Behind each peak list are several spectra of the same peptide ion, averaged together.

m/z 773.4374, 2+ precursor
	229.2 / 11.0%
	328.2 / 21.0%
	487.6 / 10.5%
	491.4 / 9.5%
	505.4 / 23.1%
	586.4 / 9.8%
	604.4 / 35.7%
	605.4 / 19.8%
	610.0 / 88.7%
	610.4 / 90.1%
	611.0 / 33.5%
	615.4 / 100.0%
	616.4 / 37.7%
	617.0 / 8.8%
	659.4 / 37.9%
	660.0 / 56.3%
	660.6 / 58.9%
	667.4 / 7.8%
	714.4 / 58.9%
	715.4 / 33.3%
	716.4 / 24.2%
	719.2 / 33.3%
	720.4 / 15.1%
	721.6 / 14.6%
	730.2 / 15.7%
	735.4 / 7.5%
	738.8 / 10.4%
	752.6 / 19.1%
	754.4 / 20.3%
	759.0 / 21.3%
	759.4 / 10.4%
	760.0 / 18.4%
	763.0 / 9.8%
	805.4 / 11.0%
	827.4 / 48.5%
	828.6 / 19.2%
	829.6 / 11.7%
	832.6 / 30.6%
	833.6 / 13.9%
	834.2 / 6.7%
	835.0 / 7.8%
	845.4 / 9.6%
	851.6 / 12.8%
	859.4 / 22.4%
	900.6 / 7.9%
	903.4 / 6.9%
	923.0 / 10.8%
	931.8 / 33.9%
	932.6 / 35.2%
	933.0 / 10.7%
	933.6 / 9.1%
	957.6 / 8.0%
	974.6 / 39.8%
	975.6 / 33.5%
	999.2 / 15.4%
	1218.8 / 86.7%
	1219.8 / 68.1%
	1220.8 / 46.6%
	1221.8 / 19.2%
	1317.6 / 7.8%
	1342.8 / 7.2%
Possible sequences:
1. VEVPFFLVPAAATGK, probability 99%
Modifications: none; Elemental formula: C75H116N16O19; Explained intensity: 49%; Bonds covered: 7 of 14
Assignments:
229.2 b2+
328.2 b3+
610.0 y12++
615.4 y7+
616.4 y7+ isotope
659.4 y13++
714.4 y8+
715.4 y8+ isotope
719.2 b6+
827.4 y9+
828.6 y9+ isotope
832.6 b7+
833.6 b7+ isotope
903.4 a8+
931.8 b8+
957.6 y10-NH3+
974.6 y10+
1218.8 y12+
1219.8 y12+ isotope
1317.6 y13+
1342.8 b13+

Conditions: The sample was sourced from Danio rerio. The experiment used CID for fragmentation. Expect fragment mass errors of up to 0.5 m/z.